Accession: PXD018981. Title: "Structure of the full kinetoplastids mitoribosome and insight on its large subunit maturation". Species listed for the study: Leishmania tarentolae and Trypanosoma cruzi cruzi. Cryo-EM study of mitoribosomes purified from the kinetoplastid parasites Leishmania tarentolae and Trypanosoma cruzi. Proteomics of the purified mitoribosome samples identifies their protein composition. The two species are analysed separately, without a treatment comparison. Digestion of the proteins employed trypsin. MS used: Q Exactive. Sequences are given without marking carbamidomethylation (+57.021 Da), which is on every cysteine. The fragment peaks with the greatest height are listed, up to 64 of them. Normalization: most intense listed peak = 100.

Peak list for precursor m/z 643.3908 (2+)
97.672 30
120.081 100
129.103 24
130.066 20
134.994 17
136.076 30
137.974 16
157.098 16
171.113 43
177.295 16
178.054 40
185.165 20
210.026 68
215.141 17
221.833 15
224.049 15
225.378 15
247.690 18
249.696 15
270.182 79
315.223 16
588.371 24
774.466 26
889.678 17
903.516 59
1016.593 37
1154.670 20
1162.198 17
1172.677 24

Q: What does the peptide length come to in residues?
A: Peptide length = 12 residues.

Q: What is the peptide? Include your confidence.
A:
  IGVLESVIQSLK (firm)

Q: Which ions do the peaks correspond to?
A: 270.18 -> b_3; 903.52 -> y_8; 171.11 -> b_2; 1016.59 -> y_9; 774.47 -> y_7; 129.10 -> y_1-H2O; 1172.68 -> y_11; 588.37 -> y_5; 1154.67 -> y_11-H2O

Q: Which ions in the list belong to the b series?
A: b2 and b3.

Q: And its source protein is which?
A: ATP synthase, epsilon chain, putative (LtaPh_3036400, A0A640KPL8, Leishmania tarentolae), residues 168 to 179.